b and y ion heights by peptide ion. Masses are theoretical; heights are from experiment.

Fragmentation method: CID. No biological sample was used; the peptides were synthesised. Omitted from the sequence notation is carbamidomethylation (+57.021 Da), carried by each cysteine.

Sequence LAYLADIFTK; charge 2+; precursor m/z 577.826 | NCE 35
- m/z=185.128, I=12.0 <b2>
- m/z=248.160, I=7.0 <y2>
- m/z=348.192, I=36.0 <b3>
- m/z=395.229, I=16.0 <y3>
- m/z=461.276, I=24.0 <b4>
- m/z=485.766, I=66.0 <y8++>
- m/z=508.313, I=7.0 <y4>
- m/z=521.284, I=2.0 <y9++>
- m/z=532.313, I=21.0 <b5>
- m/z=623.340, I=39.0 <y5>
- m/z=647.340, I=6.0 <b6>
- m/z=694.377, I=100.0 <y6>
- m/z=760.424, I=10.0 <b7>
- m/z=807.461, I=47.0 <y7>
- m/z=907.492, I=11.0 <b8>
- m/z=970.524, I=86.0 <y8>
- m/z=1008.540, I=4.0 <b9>
- m/z=1041.562, I=7.0 <y9>

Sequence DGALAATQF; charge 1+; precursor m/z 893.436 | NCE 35
- m/z=294.145, I=1.0 <y2>
- m/z=357.177, I=3.0 <b4>
- m/z=395.193, I=5.0 <y3>
- m/z=428.214, I=9.0 <b5>
- m/z=466.230, I=11.0 <y4>
- m/z=499.251, I=29.0 <b6>
- m/z=537.267, I=12.0 <y5>
- m/z=600.299, I=51.0 <b7>
- m/z=650.351, I=13.0 <y6>
- m/z=721.388, I=10.0 <y7>
- m/z=728.357, I=100.0 <b8>
- m/z=778.409, I=9.0 <y8>

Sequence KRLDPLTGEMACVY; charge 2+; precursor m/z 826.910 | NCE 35
- m/z=285.203, I=2.0 <b2>
- m/z=441.180, I=4.0 <y3>
- m/z=513.314, I=54.0 <b4>
- m/z=571.305, I=2.0 <b10++>
- m/z=606.824, I=3.0 <b11++>
- m/z=643.258, I=2.0 <y5>
- m/z=686.839, I=29.0 <b12++>
- m/z=723.451, I=10.0 <b6>
- m/z=736.373, I=100.0 <b13++>
- m/z=772.300, I=3.0 <y6>
- m/z=881.520, I=2.0 <b8>
- m/z=930.370, I=3.0 <y8>
- m/z=1010.563, I=11.0 <b9>
- m/z=1140.506, I=46.0 <y10>
- m/z=1141.603, I=23.0 <b10>
- m/z=1212.641, I=13.0 <b11>
- m/z=1524.719, I=1.0 <y13>

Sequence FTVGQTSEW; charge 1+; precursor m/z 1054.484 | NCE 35
- m/z=405.213, I=8.2 <b4>
- m/z=421.172, I=4.1 <y3>
- m/z=522.219, I=14.3 <y4>
- m/z=533.272, I=22.4 <b5>
- m/z=634.320, I=26.5 <b6>
- m/z=650.278, I=34.7 <y5>
- m/z=707.299, I=38.8 <y6>
- m/z=721.352, I=16.3 <b7>
- m/z=806.368, I=61.2 <y7>
- m/z=850.394, I=100.0 <b8>
- m/z=907.416, I=4.1 <y8>

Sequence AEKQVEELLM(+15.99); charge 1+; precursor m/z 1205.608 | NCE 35
- m/z=457.241, I=3.0 <b4>
- m/z=556.309, I=6.0 <b5>
- m/z=650.307, I=2.0 <y5>
- m/z=685.352, I=9.0 <b6>
- m/z=749.375, I=2.0 <y6>
- m/z=814.394, I=12.0 <b7>
- m/z=877.434, I=4.0 <y7>
- m/z=927.478, I=39.0 <b8>
- m/z=1005.529, I=11.0 <y8>
- m/z=1040.562, I=100.0 <b9>